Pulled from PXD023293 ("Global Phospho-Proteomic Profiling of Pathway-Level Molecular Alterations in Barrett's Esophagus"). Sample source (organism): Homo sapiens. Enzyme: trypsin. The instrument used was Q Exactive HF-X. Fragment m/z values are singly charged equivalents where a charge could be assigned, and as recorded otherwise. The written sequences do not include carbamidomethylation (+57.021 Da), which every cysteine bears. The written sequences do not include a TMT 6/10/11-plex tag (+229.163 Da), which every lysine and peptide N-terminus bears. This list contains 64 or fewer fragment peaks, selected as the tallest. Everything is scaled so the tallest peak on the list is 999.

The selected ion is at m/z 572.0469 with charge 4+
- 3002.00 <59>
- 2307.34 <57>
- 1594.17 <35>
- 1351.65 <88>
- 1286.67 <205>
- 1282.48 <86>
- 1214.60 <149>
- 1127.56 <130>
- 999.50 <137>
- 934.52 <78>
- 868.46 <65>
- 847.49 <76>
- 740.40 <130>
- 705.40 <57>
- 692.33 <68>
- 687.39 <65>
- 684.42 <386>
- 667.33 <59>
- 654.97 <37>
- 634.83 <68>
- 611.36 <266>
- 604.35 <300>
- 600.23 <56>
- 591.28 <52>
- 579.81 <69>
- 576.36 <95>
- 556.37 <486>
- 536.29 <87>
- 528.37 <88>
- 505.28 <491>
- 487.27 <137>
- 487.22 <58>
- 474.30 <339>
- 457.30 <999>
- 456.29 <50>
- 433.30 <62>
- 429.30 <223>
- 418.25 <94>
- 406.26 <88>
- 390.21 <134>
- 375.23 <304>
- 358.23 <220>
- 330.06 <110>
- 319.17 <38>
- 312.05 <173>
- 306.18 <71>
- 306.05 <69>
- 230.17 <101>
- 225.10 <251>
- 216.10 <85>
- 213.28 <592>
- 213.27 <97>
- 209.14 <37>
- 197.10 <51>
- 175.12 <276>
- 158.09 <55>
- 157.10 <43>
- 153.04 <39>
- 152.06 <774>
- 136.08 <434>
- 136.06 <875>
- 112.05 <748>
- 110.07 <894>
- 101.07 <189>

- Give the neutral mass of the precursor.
  2284.158 Da, i.e. (m/z − 1.00728) × 4.

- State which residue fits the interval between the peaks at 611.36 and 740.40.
  The gap equals 129.04 and corresponds to glutamate (E), which has a residue mass of 129.04.

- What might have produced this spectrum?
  {"AGVVQYSHSQMQEHVSLR": "high, 99%"}

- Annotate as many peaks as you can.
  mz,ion
101.07,immonium Q
110.07,immonium H
136.08,immonium Y
157.10,int(GV)
158.09,y1-NH3
175.12,y1
197.10,int(SH-CO)
216.10,int(SQ)
225.10,int(SH)
230.17,tag ion
306.18,y5^2+
358.23,b2
375.23,y3
429.30,a3
456.29,y4-H2O
457.30,b3
474.30,y4
528.37,a4
536.29,b8^2+
556.37,b4
579.81,b9^2+
611.36,y5
634.83,b10-H2O^2+
667.33,y11-H2O^2+
684.42,b5
740.40,y6
847.49,b6
868.46,y7
934.52,b7
999.50,y8
1127.56,y9
1214.60,y10
1286.67,b10
1351.65,y11

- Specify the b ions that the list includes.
  b2, b3, b4, b5, b6, b7, b8, b9 and b10.

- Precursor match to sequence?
  Error 0.0 ppm vs. calculated m/z 572.0469.

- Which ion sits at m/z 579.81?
  Ion: b9^2+. m/z: 579.81. Corresponds to the first 9 residues (AGVVQYSHS), charge 2+.